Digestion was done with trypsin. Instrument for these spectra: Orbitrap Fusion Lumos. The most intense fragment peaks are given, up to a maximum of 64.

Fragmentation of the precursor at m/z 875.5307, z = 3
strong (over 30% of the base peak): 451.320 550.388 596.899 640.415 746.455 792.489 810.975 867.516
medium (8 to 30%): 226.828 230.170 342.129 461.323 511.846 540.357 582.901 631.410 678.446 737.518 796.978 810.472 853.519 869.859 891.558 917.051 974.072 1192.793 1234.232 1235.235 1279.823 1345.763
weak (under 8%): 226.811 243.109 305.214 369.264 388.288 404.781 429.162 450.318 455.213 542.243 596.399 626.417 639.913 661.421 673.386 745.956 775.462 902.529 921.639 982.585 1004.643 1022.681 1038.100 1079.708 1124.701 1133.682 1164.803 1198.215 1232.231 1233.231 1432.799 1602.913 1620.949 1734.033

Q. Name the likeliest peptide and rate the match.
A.
1. [TMTpro]-K[TMTpro]ALTGLSPDEIVNQVK[TMTpro] | secure

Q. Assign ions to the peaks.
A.
| m/z | ion |
|---|---|
| 243.109 | int(NQ) |
| 305.214 | intact tag |
| 342.129 | int(PDE) |
| 369.264 | b1²⁺ |
| 404.781 | b2²⁺ |
| 429.162 | int(SPDE) |
| 451.320 | y1 |
| 455.213 | int(PDEI) |
| 461.323 | b3²⁺ |
| 511.846 | b4²⁺ |
| 540.357 | b5²⁺ |
| 550.388 | y2 |
| 596.899 | b6²⁺ |
| 631.410 | b7-H2O²⁺ |
| 640.415 | b7²⁺ |
| 661.421 | y3-NH3 |
| 673.386 | y9²⁺ |
| 678.446 | y3 |
| 737.518 | b1 |
| 746.455 | b9²⁺ |
| 775.462 | y4-NH3 |
| 792.489 | y4 |
| 810.975 | b10²⁺ |
| 867.516 | b11²⁺ |
| 869.859 | precursor-NH3³⁺ |
| 891.558 | y5 |
| 917.051 | b12²⁺ |
| 921.639 | b3 |
| 974.072 | b13²⁺ |
| 1004.643 | y6 |
| 1022.681 | b4 |
| 1038.100 | b14²⁺ |
| 1079.708 | b5 |
| 1133.682 | y7 |
| 1164.803 | a6 |
| 1192.793 | b6 |
| 1279.823 | b7 |
| 1345.763 | y9 |
| 1432.799 | y10 |
| 1602.913 | y12 |
| 1620.949 | b10 |
| 1734.033 | b11 |

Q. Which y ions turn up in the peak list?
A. y1, y2, y3, y4, y5, y6, y7, y9, y10 and y12.

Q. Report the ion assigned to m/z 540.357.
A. The m/z 540.357 peak is b5²⁺, meaning the first 5 residues (KALTG), charge 2+.

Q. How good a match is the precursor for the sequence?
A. The calculated value is m/z 875.5316, and the resulting error is -1.1 ppm.

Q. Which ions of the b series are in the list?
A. b1, b2, b3, b4, b5, b6, b7, b9, b10, b11, b12, b13 and b14.